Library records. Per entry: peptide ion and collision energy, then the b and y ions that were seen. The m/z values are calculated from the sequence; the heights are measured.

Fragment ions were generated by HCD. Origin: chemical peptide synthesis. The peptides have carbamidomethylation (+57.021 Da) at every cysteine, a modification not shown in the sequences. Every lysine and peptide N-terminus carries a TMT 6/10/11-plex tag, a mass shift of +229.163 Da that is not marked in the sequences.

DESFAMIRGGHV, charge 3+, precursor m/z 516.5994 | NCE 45
118.086 0.17 = y1, 255.145 0.19 = y2, 312.167 0.03 = y3, 345.197 0.65 = b1, 369.188 0.08 = y4, 385.211 0.02 = y7++, 474.240 0.76 = b2, 525.289 0.05 = y5, 561.272 1.00 = b3, 590.305 0.10 = b8++
618.816 0.06 = b9++, 638.373 0.14 = y6, 647.327 0.09 = b10++, 708.340 0.42 = b4, 769.414 0.11 = y7, 779.377 0.33 = b5, 840.451 0.10 = y8, 910.418 0.13 = b6, 1023.502 0.02 = b7

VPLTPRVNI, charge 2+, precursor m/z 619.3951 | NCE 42
132.102 0.01 = y1, 246.145 0.04 = y2, 329.239 1.00 = b1, 345.213 0.01 = y3, 426.291 0.04 = b2, 447.292 0.12 = b6++, 496.826 0.02 = b7++, 501.314 0.01 = y4, 539.375 0.16 = b3, 553.848 0.03 = b8++
598.367 0.17 = y5, 640.423 0.26 = b4, 699.415 0.08 = y6, 812.499 0.05 = y7, 909.552 0.73 = y8

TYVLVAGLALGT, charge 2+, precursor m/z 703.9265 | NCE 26
120.066 0.02 = y1, 290.171 0.03 = y3, 361.208 0.02 = y4, 593.350 0.02 = b3, 706.434 0.10 = b4, 805.502 0.27 = b5, 876.539 0.21 = b6, 933.561 1.00 = b7, 1046.645 0.31 = b8, 1117.682 0.55 = b9
1230.766 0.15 = b10

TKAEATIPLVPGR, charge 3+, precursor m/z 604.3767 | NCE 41
175.119 0.35 = y1, 232.140 0.02 = y2, 319.703 0.04 = y6++, 329.193 0.58 = y3, 331.218 0.06 = b1, 344.742 0.07 = b2++, 380.260 0.08 = b3++, 428.262 0.19 = y4, 444.781 0.58 = b4++, 480.300 0.50 = b5++
530.824 1.00 = b6++, 541.346 0.17 = y5, 587.366 0.49 = b7++, 635.892 0.06 = b8++, 638.398 0.96 = y6, 688.476 0.04 = b2, 692.434 0.06 = b9++, 740.956 0.06 = y12++, 741.968 0.01 = b10++, 751.482 0.09 = y7
759.513 0.03 = b3, 852.530 0.09 = y8, 888.555 0.10 = b4, 923.567 0.14 = y9, 959.593 0.11 = b5, 1052.610 0.06 = y10, 1060.640 0.14 = b6, 1123.647 0.08 = y11, 1173.724 0.06 = b7

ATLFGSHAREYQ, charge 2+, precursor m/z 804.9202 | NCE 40
147.076 0.28 = y1, 301.207 1.00 = b1, 402.255 0.99 = b2, 472.264 0.30 = b7++, 507.782 0.21 = b8++, 515.339 0.69 = b3, 585.833 0.34 = b9++, 595.283 0.22 = y4, 650.354 0.18 = b10++, 662.407 0.43 = b4
666.321 0.25 = y5, 719.429 0.45 = b5, 803.379 0.27 = y6, 806.461 0.82 = b6, 890.411 0.15 = y7, 943.520 0.13 = b7, 947.433 0.35 = y8, 1014.557 0.14 = b8, 1094.501 0.36 = y9, 1207.585 0.31 = y10
1308.633 0.37 = y11

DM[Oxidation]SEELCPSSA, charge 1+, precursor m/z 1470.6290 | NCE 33
264.119 0.05 = y3, 345.197 0.81 = b1, 361.172 0.33 = y4, 492.233 0.17 = b2, 521.202 0.21 = y5, 579.265 0.12 = b3, 708.307 0.33 = b4, 837.350 1.00 = b5, 950.434 0.60 = b6, 1110.464 0.52 = b7
1294.549 0.05 = b9

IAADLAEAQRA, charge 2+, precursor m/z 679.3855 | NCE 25
246.156 0.03 = y2, 343.254 0.55 = b1, 374.215 0.03 = y3, 414.291 0.18 = b2, 445.252 0.52 = y4, 485.328 0.11 = b3, 574.294 0.04 = y5, 600.355 1.00 = b4, 634.862 0.47 = b10++, 645.331 0.07 = y6
713.440 0.11 = b5, 758.416 0.73 = y7, 784.477 0.08 = b6, 873.442 0.04 = y8, 913.519 0.26 = b7, 944.480 0.10 = y9, 984.556 0.05 = b8, 1015.517 0.30 = y10

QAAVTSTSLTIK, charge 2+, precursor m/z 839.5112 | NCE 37
358.229 0.81 = b1, 376.276 0.90 = y1, 429.266 0.65 = b2, 489.360 0.35 = y2, 500.303 1.00 = b3, 590.407 0.40 = y3, 599.371 0.60 = b4, 700.419 0.26 = b5, 703.492 0.13 = y4, 787.451 0.13 = b6
790.524 0.18 = y5, 888.499 0.10 = b7, 891.571 0.11 = y6, 975.531 0.13 = b8, 978.603 0.16 = y7, 1079.651 0.26 = y8, 1088.615 0.07 = b9, 1178.719 0.10 = y9, 1189.663 0.10 = b10, 1249.756 0.08 = y10
1302.747 0.03 = b11, 1320.794 0.12 = y11

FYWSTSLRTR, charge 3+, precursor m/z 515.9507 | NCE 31
175.119 0.95 = y1, 273.180 0.13 = y4++, 276.167 0.18 = y2, 316.696 0.12 = y5++, 367.219 0.17 = y6++, 377.239 0.24 = b1, 410.735 0.11 = y7++, 432.268 0.08 = y3, 503.775 0.15 = y8++, 540.302 1.00 = b2
585.307 0.40 = y9++, 632.384 0.19 = y5, 635.843 0.34 = b8++, 686.367 0.39 = b9++, 726.381 0.53 = b3, 813.413 0.39 = b4, 820.464 0.11 = y7, 914.461 0.11 = b5

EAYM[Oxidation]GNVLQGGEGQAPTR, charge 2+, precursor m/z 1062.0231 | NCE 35
175.119 0.23 = y1, 276.167 0.02 = y2, 359.213 1.00 = b1, 373.219 0.35 = y3, 430.250 0.99 = b2, 444.257 0.20 = y4, 572.315 0.05 = y5, 593.313 0.70 = b3, 629.337 0.60 = y6, 740.349 0.11 = b4
758.379 0.06 = y7, 797.370 0.04 = b5, 815.401 0.14 = y8, 847.402 0.45 = y16++, 872.422 0.54 = y9, 911.413 0.14 = b6, 1000.481 0.36 = y10, 1010.481 0.17 = b7, 1113.565 0.47 = y11, 1123.566 0.14 = b8
1212.633 0.17 = y12, 1251.624 0.08 = b9, 1308.646 0.03 = b10, 1326.676 0.14 = y13, 1365.667 0.05 = b11, 1383.698 0.46 = y14, 1494.710 0.04 = b12, 1530.733 0.03 = y15, 1551.731 0.02 = b13, 1679.790 0.03 = b14
1750.827 0.03 = b15, 1764.833 0.03 = y17, 1948.927 0.02 = b17

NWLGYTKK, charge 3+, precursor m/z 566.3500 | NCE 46
344.213 1.00 = b1, 367.270 0.03 = y2++, 376.276 0.54 = y1, 417.794 0.05 = y3++, 499.326 0.04 = y4++, 527.837 0.14 = y5++, 530.292 0.51 = b2, 584.379 0.08 = y6++, 643.377 0.22 = b3, 700.398 0.23 = b4
733.534 0.05 = y2, 834.581 0.06 = y3, 863.461 0.09 = b5, 964.509 0.05 = b6, 997.645 0.04 = y4, 1054.666 0.13 = y5, 1167.750 0.03 = y6, 1353.829 0.01 = y7

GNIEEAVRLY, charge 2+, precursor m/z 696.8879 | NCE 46
182.081 0.10 = y1, 287.192 0.25 = b1, 295.165 0.07 = y2, 401.235 0.82 = b2, 440.232 0.03 = y7++, 451.266 0.13 = y3, 514.319 0.70 = b3, 549.809 0.05 = b8++, 550.335 0.07 = y4, 621.372 0.25 = y5
643.361 0.90 = b4, 750.414 0.16 = y6, 772.404 1.00 = b5, 843.441 0.48 = b6, 879.457 0.07 = y7, 942.509 0.11 = b7, 992.541 0.04 = y8, 1106.584 0.02 = y9